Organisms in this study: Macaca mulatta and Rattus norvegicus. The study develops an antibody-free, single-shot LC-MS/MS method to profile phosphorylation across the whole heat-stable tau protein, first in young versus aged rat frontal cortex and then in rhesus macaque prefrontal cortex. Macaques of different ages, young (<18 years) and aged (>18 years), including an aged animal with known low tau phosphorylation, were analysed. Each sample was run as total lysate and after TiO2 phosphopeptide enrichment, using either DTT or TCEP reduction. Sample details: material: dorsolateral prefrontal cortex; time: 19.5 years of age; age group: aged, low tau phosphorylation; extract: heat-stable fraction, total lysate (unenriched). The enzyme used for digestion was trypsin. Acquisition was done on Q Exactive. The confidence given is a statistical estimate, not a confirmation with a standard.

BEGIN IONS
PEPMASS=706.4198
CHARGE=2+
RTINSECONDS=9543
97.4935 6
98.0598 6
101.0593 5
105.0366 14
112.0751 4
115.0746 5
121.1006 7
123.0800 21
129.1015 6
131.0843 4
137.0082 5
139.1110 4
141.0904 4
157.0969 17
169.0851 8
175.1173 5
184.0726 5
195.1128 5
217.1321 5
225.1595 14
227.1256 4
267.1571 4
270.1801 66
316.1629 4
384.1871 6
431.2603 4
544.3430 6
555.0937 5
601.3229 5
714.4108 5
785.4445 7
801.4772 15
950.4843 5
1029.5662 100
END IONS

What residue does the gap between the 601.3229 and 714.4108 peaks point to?
The separation is 113.0879, consistent with leucine or isoleucine (L/I) at residue mass 113.0841.

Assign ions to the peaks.
ion	m/z
y1	175.1173
y5	601.3229
y6	714.4108
y7	785.4445
y9	1029.5662
b2	157.0969
b3	270.1801
y3-NH3	384.1871
a2	129.1015
internal PFA	316.1629

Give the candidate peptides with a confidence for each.
GVLIPFALSLPER, probability 99%